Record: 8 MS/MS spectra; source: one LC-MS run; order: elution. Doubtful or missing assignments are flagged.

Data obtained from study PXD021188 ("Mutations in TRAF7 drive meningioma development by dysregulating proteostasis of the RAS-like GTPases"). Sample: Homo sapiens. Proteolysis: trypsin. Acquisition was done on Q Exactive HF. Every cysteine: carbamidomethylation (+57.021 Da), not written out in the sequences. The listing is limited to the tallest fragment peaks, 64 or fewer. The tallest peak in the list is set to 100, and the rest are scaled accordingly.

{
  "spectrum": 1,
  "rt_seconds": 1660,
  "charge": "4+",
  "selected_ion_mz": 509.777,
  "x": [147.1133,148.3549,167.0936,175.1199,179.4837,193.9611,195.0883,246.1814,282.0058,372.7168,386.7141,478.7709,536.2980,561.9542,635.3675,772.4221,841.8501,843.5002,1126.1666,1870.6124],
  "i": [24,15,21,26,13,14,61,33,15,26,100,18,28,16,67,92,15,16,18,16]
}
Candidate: no peptide assigned

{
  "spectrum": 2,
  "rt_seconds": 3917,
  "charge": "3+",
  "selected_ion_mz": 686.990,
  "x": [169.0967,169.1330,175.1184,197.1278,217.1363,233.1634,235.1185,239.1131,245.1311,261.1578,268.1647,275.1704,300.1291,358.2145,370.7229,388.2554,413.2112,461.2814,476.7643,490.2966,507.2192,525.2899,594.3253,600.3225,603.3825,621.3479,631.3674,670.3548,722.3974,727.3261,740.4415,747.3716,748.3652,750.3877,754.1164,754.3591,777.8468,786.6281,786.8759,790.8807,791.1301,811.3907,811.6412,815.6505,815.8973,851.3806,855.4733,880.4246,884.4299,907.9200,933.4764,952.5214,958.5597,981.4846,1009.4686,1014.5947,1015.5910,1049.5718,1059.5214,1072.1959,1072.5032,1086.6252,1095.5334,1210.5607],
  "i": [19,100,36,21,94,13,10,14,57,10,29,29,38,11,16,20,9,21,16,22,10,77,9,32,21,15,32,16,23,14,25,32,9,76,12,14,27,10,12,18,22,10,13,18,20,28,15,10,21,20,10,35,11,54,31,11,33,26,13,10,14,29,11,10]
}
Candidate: unknown

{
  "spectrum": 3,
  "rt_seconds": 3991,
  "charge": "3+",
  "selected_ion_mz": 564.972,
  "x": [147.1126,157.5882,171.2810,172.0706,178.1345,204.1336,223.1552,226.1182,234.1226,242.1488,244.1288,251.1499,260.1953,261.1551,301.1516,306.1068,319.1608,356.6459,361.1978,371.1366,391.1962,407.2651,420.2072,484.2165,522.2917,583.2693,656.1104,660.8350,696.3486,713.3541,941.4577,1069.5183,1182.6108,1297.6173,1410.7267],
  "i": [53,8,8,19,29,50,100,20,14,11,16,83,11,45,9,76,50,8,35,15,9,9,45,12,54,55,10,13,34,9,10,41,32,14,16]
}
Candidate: no confident match

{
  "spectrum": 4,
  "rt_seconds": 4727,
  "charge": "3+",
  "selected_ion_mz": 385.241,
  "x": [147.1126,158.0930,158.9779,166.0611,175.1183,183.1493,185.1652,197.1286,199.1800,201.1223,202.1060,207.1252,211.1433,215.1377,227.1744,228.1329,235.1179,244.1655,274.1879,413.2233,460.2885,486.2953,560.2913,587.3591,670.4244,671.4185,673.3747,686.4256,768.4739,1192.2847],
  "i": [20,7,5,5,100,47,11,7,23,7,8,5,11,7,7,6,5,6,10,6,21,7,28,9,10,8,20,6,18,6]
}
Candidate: none found

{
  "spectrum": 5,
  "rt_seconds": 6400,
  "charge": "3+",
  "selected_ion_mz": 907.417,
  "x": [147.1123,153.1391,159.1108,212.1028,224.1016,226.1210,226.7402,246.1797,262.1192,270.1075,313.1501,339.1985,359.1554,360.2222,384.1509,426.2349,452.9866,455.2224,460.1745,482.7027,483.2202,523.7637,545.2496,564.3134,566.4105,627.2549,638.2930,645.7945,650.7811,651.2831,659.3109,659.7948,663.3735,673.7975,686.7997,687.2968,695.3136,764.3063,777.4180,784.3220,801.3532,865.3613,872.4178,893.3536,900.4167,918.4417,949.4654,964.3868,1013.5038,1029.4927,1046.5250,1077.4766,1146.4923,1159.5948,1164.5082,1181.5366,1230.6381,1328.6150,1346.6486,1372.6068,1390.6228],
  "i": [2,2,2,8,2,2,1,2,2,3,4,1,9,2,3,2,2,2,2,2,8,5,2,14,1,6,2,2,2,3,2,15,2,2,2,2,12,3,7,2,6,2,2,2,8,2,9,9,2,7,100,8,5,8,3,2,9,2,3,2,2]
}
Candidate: not identified

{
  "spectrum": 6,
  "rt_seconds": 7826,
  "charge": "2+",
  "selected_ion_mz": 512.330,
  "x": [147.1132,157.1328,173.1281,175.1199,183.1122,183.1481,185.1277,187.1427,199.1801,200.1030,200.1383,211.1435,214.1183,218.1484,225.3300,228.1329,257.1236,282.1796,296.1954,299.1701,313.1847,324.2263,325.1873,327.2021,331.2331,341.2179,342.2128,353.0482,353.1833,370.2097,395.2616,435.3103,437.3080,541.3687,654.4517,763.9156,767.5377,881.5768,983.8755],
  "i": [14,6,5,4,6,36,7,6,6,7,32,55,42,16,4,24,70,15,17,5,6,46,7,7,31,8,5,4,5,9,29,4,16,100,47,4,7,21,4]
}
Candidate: no peptide assigned

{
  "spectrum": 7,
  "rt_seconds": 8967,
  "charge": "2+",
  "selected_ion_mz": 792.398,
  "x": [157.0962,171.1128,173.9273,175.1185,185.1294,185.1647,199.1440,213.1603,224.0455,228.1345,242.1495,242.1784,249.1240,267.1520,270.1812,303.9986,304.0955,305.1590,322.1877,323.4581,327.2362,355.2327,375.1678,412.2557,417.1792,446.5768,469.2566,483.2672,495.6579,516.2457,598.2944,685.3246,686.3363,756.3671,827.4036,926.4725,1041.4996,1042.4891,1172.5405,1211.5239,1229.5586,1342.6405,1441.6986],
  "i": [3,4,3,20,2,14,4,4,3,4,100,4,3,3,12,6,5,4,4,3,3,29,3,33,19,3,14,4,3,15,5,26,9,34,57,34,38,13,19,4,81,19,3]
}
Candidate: no peptide assigned

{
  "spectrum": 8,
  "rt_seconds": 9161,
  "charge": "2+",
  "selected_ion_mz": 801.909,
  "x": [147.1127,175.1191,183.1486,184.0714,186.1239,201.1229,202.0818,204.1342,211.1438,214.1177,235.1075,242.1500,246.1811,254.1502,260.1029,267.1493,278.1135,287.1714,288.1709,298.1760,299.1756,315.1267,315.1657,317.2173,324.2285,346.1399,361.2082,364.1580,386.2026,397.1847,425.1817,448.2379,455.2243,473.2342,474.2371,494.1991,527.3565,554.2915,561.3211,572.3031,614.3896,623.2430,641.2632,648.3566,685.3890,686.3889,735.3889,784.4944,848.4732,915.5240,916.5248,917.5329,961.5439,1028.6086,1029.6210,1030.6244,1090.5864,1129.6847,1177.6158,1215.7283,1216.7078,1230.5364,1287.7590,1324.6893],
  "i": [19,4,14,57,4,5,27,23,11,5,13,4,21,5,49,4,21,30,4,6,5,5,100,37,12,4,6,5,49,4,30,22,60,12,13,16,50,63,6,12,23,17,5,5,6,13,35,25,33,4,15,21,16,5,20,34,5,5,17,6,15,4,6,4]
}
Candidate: unidentified